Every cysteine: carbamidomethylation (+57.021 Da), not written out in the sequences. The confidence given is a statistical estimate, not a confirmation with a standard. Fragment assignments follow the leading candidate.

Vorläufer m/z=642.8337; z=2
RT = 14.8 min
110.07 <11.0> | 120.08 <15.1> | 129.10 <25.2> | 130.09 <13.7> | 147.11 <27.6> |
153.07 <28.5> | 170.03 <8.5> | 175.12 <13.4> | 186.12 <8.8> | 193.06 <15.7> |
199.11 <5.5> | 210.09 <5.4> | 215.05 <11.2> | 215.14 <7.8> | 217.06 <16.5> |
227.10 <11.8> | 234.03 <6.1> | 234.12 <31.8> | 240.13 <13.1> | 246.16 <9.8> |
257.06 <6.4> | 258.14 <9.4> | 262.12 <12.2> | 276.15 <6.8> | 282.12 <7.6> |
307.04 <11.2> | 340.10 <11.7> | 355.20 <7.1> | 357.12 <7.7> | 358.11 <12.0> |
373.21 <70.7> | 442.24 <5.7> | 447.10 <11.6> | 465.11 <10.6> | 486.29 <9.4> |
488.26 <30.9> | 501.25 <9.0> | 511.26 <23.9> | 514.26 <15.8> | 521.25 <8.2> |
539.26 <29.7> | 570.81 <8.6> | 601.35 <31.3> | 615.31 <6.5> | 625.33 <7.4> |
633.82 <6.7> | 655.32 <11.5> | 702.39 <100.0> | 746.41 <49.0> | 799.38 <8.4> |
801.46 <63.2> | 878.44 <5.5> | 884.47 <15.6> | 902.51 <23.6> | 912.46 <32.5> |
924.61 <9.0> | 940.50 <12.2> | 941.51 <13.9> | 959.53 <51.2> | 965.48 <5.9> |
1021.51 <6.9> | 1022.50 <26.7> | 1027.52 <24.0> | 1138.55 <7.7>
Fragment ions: 147.11 y1 +K, 276.15 y2 +E, 373.21 y3 +P, 486.29 y4 +L, 746.41 y6 +PY, 442.24 y7^2 +H, 940.50 y8 +G, 1027.52 y9 +S, 514.26 y9^2, 570.81 y10^2 +I, 258.14 b3 +GSI, 539.26 b6 +SGH, 799.38 b8 +PY, 912.46 b9 +L, 1138.55 b11 +PE, 129.10 y1-H2O, 130.09 y1-NH3, 355.20 y3-H2O, 240.13 b3-H2O, 521.25 b6-H2O, 511.26 a6, 884.47 a9, 282.12 int SGH, 110.07 Imm-H
Proposed sequence: GSISGHPYLPEK
Confidence: confident, 99%
PTMs: none | Formula: C58H89N15O18 | Bond coverage: 9 of 11 | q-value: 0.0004 | Taxon: Homo sapiens | Precursor neutral mass: 1283.653 Da | Order not fixed by the main ion series: G1-S2, P7-Y8

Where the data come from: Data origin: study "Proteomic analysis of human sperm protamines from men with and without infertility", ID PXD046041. Sample species: Homo sapiens. Experimental condition: material: sperm; extract: acid-extracted protamines, gel bands of protamine 1 and 2. The peptides come from proteins digested with trypsin. The experiment used Orbitrap Fusion Lumos as its mass spectrometer.